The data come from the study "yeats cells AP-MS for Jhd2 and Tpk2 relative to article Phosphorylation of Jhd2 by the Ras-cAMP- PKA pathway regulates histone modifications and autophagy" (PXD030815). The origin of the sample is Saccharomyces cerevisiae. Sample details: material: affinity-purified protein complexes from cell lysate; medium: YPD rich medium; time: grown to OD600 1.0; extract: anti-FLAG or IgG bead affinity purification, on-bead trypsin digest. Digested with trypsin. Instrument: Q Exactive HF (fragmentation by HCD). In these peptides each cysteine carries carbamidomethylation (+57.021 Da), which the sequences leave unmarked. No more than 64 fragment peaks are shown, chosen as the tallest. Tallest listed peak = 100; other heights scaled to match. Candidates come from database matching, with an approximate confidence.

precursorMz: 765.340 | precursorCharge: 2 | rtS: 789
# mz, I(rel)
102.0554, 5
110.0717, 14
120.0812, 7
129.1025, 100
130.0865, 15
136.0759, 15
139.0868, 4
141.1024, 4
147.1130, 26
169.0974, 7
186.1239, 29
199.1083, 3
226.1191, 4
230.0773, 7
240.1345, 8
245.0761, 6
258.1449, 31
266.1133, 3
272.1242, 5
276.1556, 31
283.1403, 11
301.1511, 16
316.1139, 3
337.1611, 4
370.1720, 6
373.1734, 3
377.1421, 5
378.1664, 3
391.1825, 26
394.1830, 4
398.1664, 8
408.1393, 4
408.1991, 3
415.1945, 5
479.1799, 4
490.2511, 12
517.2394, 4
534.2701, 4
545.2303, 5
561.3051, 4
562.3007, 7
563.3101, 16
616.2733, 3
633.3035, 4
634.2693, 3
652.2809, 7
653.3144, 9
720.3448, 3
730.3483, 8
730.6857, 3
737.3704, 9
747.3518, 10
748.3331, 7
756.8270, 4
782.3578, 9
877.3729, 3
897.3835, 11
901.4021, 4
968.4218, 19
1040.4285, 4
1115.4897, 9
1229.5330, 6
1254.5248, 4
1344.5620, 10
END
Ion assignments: y1 = 147.1130, y2 = 276.1556, y3 = 391.1825, y4 = 490.2511, y5 = 653.3144, y6 = 782.3578, y7 = 897.3835, y8 = 968.4218, y9 = 1115.4897, y10 = 1229.5330, y11 = 1344.5620, b2 = 186.1239, b3 = 301.1511, b4 = 415.1945, b6 = 633.3035, b7 = 748.3331, b8 = 877.3729, b9 = 1040.4285, b11 = 1254.5248, y1-H2O = 129.1025, y1-NH3 = 130.0865, y2-H2O = 258.1449, y3-H2O = 373.1734, b2-NH3 = 169.0974, b3-H2O = 283.1403, b4-NH3 = 398.1664, b5-NH3 = 545.2303, b6-NH3 = 616.2733, prec-NH3++ = 756.8270, int DN = 230.0773, int DE = 245.0761, int ADE = 316.1139, int YVD = 378.1664, int DEY = 408.1393, int ADEY = 479.1799, Imm-E = 102.0554, Imm-F = 120.0812, Imm-Y = 136.0759
Best candidate: GKDNFADEYVDEK
Match confidence: secure
Modified residues: none
Explained intensity: 76%
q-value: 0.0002
Protein: Ribosomal RNA small subunit methyltransferase NEP1 (EMG1, Q06287)
Position in protein: 212-224
Observed mass: 1528.665 Da
Order not shown by the fragments: G1-K2